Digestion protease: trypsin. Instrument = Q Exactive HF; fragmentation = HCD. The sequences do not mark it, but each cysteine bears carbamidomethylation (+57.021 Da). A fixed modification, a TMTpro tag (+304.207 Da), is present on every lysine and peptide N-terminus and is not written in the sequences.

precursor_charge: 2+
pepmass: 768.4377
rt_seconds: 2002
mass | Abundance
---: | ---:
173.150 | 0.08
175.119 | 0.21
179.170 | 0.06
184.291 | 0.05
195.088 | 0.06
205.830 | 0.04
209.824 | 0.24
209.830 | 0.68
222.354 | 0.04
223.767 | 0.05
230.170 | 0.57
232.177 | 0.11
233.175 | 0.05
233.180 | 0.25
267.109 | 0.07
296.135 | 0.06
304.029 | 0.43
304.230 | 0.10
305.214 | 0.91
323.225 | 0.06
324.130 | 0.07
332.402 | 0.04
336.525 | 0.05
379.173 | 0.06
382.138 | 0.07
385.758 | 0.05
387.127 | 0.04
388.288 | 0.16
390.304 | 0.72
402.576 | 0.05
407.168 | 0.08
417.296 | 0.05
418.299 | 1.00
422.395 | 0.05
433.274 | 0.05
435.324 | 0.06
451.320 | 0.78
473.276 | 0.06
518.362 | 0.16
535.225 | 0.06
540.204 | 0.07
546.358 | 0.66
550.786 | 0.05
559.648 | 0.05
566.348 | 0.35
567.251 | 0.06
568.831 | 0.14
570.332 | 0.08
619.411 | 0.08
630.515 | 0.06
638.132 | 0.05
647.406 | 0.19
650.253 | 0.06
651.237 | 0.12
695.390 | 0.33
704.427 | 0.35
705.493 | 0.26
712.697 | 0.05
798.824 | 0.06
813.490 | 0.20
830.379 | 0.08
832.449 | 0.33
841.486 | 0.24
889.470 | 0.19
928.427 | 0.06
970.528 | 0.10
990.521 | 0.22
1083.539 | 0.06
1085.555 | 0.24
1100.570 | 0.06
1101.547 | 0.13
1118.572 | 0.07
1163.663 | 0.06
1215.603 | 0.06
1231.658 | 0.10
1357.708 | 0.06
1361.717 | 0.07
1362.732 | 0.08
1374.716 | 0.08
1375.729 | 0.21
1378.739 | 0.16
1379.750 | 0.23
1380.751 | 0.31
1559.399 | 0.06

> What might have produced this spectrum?
LQTGHEDK [99%]

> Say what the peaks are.
451.320 (y1), 566.348 (y2), 695.390 (y3), 832.449 (y4), 889.470 (y5), 990.521 (y6), 1118.572 (y7), 418.299 (b1), 546.358 (b2), 647.406 (b3), 704.427 (b4), 841.486 (b5), 970.528 (b6), 1085.555 (b7), 1100.570 (y7-H2O), 1101.547 (y7-NH3), 550.786 (y7-H2O^2+), 390.304 (a1), 518.362 (a2), 619.411 (a3), 813.490 (a5), 195.088 (int. GH), 267.109 (int. HE), 296.135 (int. TGH), 324.130 (int. GHE), 382.138 (int. HED), 305.214 (whole tag)

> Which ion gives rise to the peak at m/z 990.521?
It is y6 at m/z 990.521: the last 6 residues (TGHEDK), charge 1+.